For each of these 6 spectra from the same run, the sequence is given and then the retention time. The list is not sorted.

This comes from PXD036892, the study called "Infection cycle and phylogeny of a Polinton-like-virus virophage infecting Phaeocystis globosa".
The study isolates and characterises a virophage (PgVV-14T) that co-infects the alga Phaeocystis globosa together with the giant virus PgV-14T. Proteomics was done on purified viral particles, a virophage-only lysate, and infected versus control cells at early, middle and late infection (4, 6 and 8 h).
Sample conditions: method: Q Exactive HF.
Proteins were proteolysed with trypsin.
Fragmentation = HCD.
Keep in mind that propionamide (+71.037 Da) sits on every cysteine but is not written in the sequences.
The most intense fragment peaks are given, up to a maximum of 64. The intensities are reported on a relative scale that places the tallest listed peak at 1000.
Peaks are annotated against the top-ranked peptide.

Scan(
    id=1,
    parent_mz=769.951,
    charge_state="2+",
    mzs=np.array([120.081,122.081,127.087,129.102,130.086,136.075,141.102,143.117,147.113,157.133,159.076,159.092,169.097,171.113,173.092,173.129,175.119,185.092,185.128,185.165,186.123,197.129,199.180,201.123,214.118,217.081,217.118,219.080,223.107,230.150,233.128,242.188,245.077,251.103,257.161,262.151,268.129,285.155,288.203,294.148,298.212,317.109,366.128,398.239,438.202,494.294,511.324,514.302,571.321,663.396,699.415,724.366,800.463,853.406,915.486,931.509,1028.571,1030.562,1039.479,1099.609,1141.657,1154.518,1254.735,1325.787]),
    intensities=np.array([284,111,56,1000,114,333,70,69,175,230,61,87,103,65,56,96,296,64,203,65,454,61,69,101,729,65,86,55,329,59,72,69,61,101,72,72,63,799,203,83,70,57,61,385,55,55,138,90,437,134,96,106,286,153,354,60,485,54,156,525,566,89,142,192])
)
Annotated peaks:
y(1) +R	175.119
y(2) +I	288.203
y(4) +PE	514.302
y(5) +G	571.321
y(6) +K	699.415
y(7) +T	800.463
y(8) +D	915.486
y(9) +L	1028.571
y(10) +L	1141.657
y(11) +I	1254.735
y(12) +A	1325.787
y(12)^2	663.396
b(2) +NV	214.118
b(3) +A	285.155
b(4) +I	398.239
b(5) +L	511.324
b(3)-17	268.129
b(5)-17	494.294
a(2)	186.123
a(3)	257.161
int(VA-28)	143.117
int(AI-28)	157.133
int(VA)	171.113
int(AI)	185.128
int(DT)	217.081
int(TK)	230.150
int(AIL)	298.212
Peptide matches:
* NVAILLDTKGPEIR	99%
Eluted at 85.3 min

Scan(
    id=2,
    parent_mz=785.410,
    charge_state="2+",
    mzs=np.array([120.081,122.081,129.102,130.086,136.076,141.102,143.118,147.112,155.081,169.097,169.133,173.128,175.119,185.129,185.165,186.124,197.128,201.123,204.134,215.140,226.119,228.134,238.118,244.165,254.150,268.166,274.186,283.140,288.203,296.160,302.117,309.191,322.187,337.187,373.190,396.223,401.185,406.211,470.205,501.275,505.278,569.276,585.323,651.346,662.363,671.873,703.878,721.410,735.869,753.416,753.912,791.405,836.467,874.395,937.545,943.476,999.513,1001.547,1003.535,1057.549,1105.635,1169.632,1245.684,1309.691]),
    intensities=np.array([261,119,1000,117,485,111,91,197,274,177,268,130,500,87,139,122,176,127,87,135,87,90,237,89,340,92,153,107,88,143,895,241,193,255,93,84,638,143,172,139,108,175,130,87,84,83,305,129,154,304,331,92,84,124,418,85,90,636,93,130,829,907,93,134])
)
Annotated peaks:
y(1) +R	175.119
y(2) +L	288.203
y(5) +NM(ox)I	662.363
y(6) +E	791.405
y(8) +PI	1001.547
y(8)^2	501.275
y(10) +PA	1169.632
y(10)^2	585.323
y(13)^2 +PGM(ox)	735.869
b(2) +VP	197.128
b(3) +G	254.150
b(4) +M(ox)	401.185
b(6) +PA	569.276
y(8)-64	937.545
y(10)-64	1105.635
y(12)-64	1309.691
y(13)-64^2	703.878
b(4)-64	337.187
b(6)-64	505.278
a(2)	169.133
a(4)	373.190
int(PGM(ox))	302.117
int(PGM(ox)PA)	470.205
Peptide matches:
* VPGM(ox)PAPIENM(ox)ILR	99%
Eluted at 76.8 min

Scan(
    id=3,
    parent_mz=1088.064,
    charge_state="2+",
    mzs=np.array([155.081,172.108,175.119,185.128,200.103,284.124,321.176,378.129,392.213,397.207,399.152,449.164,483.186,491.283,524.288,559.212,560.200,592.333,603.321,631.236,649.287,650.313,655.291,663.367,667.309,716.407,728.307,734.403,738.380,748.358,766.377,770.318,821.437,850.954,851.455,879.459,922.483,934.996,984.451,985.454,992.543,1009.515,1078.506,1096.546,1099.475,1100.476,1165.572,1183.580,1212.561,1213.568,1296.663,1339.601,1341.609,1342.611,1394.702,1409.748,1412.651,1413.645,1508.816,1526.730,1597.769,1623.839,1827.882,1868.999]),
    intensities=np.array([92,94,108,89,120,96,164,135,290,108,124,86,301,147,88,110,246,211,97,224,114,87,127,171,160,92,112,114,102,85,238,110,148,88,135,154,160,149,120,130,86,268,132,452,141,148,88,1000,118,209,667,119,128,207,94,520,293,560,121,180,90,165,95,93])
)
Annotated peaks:
y(3) +SSK	321.176
y(4) +A	392.213
y(5) +V	491.283
y(6) +T	592.333
y(7) +A	663.367
y(8) +A	734.403
y(9) +S	821.437
y(10) +T	922.483
y(11) +S	1009.515
y(12) +S	1096.546
y(13) +S	1183.580
y(14) +L	1296.663
y(15) +L	1409.748
y(16) +V	1508.816
y(17) +D	1623.839
b(2) +AL	185.128
b(6)	667.309
b(7) +V	766.377
b(8) +L	879.459
b(9) +L	992.543
y(13)-18	1165.572
a(7)	738.380
int(YGFD)	483.186
Peptide matches:
* ALYGFDVLLSSSTSAATVASSK	99%
Eluted at 131.9 min

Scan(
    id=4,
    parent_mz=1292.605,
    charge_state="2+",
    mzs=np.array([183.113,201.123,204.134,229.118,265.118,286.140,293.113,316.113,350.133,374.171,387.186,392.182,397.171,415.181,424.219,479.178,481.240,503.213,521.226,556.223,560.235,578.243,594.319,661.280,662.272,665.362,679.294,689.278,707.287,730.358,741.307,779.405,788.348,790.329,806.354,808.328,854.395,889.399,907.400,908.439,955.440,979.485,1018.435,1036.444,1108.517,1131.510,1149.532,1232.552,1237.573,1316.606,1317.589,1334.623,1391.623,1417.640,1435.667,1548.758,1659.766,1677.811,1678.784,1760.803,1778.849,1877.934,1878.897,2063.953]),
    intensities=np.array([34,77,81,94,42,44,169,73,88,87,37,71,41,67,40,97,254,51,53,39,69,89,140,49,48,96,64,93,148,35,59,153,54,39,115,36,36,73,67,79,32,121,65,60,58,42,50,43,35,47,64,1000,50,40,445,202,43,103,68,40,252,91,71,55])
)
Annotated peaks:
y(2) +GK	204.134
y(4) +GY	424.219
y(5) +G	481.240
y(6) +L	594.319
y(7) +A	665.362
y(8) +N	779.405
y(9) +E	908.439
y(10) +A	979.485
y(11) +E	1108.517
y(12) +E	1237.573
y(13) +P	1334.623
y(14) +T	1435.667
y(15) +L	1548.758
y(16) +E	1677.811
y(17) +T	1778.849
y(18) +V	1877.934
y(20) +GE	2063.953
b(2) +EV	229.118
b(3) +Y	392.182
b(4) +E	521.226
b(5) +G	578.243
b(6) +E	707.287
b(7) +V	806.354
b(8) +T	907.400
b(9) +E	1036.444
b(10) +L	1149.532
y(13)-18	1316.606
y(13)-17	1317.589
y(14)-18	1417.640
y(16)-18	1659.766
b(3)-18	374.171
b(4)-18	503.213
b(5)-18	560.235
b(6)-18	689.278
b(7)-18	788.348
b(8)-18	889.399
b(9)-18	1018.435
b(10)-18	1131.510
b(11)-18	1232.552
a(2)	201.123
a(6)	679.294
int(YE-28)	265.118
int(GEV)	286.140
int(YE)	293.113
int(EGE)	316.113
int(YEG)	350.133
int(GEVT)	387.186
int(EGEV)	415.181
int(YEGE)	479.178
int(PEEAE)	556.223
Peptide matches:
* EVYEGEVTELTPEEAENALGGYGK	99%
Eluted at 115.3 min

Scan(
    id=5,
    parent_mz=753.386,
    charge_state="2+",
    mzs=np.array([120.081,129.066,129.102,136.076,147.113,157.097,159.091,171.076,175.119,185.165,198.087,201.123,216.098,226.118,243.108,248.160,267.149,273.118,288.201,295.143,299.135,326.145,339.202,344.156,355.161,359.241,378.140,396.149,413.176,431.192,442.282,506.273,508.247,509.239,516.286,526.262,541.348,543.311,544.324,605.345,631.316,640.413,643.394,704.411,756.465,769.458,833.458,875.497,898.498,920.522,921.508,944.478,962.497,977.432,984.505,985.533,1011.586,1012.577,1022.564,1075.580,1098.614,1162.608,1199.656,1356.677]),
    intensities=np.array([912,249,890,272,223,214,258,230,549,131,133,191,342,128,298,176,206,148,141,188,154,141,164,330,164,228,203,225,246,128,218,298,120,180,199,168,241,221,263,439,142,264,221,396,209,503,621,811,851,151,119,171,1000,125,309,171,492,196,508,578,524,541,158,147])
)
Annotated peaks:
y(1) +R	175.119
y(2) +L	288.201
y(3) +A	359.241
y(4) +M(ox)	506.273
y(5) +V	605.345
y(6) +V	704.411
y(7) +E	833.458
y(8) +E	962.497
y(9) +L	1075.580
y(10) +S	1162.608
b(2) +AG	129.066
b(3) +N	243.108
b(4) +T	344.156
b(5) +S	431.192
y(5)-64	541.348
y(6)-64	640.413
y(7)-64	769.458
y(8)-64	898.498
y(8)-18	944.478
y(9)-64	1011.586
y(10)-64	1098.614
y(11)-64	1199.656
b(4)-18	326.145
b(5)-18	413.176
b(6)-18	526.262
int(GNT)	273.118
Peptide matches:
* AGNTSLEEVVM(ox)ALR	99%
Eluted at 125.5 min

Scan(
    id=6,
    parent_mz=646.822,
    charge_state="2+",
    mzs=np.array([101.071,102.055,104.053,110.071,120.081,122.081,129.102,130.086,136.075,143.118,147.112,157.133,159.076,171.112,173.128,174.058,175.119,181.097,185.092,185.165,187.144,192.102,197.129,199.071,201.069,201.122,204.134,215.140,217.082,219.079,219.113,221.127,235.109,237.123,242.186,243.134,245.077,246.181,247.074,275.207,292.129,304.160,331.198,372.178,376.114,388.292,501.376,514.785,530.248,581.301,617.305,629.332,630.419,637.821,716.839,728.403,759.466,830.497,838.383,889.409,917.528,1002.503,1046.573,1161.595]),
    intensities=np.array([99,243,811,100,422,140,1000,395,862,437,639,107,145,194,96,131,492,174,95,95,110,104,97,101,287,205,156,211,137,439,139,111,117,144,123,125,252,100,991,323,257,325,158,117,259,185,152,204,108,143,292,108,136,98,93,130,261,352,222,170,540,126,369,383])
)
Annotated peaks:
y(1) +K	147.112
y(2) +K	275.207
y(3) +L	388.292
y(4) +L	501.376
y(5) +E	630.419
y(6) +E	759.466
y(7) +A	830.497
y(8) +S	917.528
y(9) +E	1046.573
y(10) +D	1161.595
y(10)^2	581.301
b(2) +MD	247.074
b(3) +E	376.114
y(1)-18	129.102
y(1)-17	130.086
y(9)-18^2	514.785
a(2)	219.079
p-18^2	637.821
int(SA)	159.076
int(ES-18)	199.071
int(EL-28)	215.140
int(ES)	217.082
int(LK)	242.186
int(EL)	243.134
int(DE)	245.077
int(EEL)	372.178
Imm-E	102.055
Imm-M	104.053
Peptide matches:
* MDESAEELLKK	99%
Eluted at 49.4 min